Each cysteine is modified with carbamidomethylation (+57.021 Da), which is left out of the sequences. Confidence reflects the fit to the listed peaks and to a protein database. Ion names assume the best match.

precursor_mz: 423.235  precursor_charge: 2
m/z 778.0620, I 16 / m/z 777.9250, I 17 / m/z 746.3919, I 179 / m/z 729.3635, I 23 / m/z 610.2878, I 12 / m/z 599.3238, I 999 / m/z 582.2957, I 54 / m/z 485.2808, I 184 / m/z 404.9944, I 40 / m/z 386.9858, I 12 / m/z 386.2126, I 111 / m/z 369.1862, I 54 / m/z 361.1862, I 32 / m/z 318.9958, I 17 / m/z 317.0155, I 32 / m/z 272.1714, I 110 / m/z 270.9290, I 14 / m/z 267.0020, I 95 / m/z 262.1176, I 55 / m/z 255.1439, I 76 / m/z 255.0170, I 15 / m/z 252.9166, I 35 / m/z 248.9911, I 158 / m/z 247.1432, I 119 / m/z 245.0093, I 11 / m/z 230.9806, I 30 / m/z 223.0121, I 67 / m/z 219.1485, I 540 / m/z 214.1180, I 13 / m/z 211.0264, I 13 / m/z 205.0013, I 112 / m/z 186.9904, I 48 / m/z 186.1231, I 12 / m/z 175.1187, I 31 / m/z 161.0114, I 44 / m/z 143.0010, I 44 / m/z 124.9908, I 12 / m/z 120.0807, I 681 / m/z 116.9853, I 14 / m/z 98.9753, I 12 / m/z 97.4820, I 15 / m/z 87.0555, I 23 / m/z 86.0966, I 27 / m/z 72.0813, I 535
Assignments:
- y1 +R, 175.1187
- y2 +P, 272.1714
- y3 +N, 386.2126
- y4 +V, 485.2808
- y5 +N, 599.3238
- y6 +F, 746.3919
- b2 +VF, 247.1432
- b3 +N, 361.1862
- y2-NH3, 255.1439
- y3-NH3, 369.1862
- y5-NH3, 582.2957
- y6-NH3, 729.3635
- a2, 219.1485
- internal-NV-CO, 186.1231
- internal-NV, 214.1180
- internal-FN, 262.1176
- imm(V), 72.0813
- imm(N), 87.0555
- imm(F), 120.0807
Likeliest peptide: VFNVNPR, 99%
Elemental formula: C38H60N12O10 | Theoretical neutral mass: 844.4555 Da | Explained intensity: 81% | Bond coverage: 6 of 6 | Order not shown by the fragments: none

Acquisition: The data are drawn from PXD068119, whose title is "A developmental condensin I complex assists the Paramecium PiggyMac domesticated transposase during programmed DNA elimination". The sample is from Paramecium tetraurelia. The study asks how the Paramecium PiggyMac (Pgm) domesticated transposase and its PgmL partners are targeted during programmed DNA elimination. Proximity labelling proteomes of Pgm and PgmL4a revealed condensin I subunits, and immunoprecipitations of a developmental condensin tested its physical links to the cleavage machinery. The proteins underwent trypsin digestion. Spectra from timsTOF Pro 2.